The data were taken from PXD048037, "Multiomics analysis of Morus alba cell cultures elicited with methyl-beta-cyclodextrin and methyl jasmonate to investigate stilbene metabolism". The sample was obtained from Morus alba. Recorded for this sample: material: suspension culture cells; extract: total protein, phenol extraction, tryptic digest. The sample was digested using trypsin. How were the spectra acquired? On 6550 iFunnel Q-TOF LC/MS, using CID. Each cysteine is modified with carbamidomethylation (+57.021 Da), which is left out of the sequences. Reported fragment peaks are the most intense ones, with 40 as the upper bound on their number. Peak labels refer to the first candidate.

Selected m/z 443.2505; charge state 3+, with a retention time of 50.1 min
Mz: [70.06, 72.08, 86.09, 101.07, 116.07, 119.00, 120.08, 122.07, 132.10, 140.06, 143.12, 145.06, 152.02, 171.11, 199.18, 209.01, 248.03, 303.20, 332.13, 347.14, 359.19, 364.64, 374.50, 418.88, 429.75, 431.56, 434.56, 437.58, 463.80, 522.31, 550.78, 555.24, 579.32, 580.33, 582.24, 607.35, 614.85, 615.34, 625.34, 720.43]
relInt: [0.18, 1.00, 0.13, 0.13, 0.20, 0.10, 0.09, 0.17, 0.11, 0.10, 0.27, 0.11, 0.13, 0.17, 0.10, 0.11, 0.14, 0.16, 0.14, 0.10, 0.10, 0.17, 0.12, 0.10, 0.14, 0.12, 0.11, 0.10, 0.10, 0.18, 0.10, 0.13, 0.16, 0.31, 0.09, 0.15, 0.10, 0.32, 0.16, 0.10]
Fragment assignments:
y5	607.35
y6	720.43
y9^2	522.31
y10^2	579.32
y11^2	614.85
b2	171.11
a2	143.12
parent-NH3^3	437.58
V immonium	72.08
L/I immonium	86.09
Plausible peptides:
  VANSVHLIGYVR, 90%
Modifications: none
Chemical formula: C60H98N18O16
Precursor mass error: -8.4 ppm
From protein: Uncharacterized protein (L484_000589, W9SM69)
Position in protein: 97-108
Observed mass: 1326.730 Da